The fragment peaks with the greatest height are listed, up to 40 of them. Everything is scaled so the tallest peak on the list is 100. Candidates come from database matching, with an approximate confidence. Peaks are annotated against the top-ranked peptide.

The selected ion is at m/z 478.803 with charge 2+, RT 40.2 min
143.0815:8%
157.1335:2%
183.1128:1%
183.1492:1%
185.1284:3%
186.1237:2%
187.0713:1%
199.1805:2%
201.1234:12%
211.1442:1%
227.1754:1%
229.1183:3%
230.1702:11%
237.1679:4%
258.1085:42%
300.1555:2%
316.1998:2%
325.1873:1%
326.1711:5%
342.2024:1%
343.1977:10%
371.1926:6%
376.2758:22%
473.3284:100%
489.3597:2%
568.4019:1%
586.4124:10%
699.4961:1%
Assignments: y1 +K[+229.1629] (376.2758), y2 +P (473.3284), y3 +L (586.4124), y4 +I (699.4961), b2 +AA (143.0815), b3 +D (258.1085), b4 +I (371.1926), y3-H2O (568.4019), a4 (343.1977), internal-LP-CO (183.1492), internal-AD (187.0713), internal-IL-CO (199.1805), internal-DI-CO (201.1234), internal-LP (211.1442), internal-IL (227.1754), internal-DI (229.1183), internal-ADI (300.1555), internal-DIL (342.2024), intact tag (230.1702)
Putative peptide: AADILPK[+229.1629], 0.98
Chemical formula: C41[13C]4H78N9[15N]O12
Bonds covered: 5 of 6
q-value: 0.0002
Taxon: Mus musculus
Residues the ladder does not order: none

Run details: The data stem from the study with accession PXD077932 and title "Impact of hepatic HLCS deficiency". Taxonomy: Mus musculus. The protease here was trypsin. Acquisition: HCD on Orbitrap Fusion Lumos.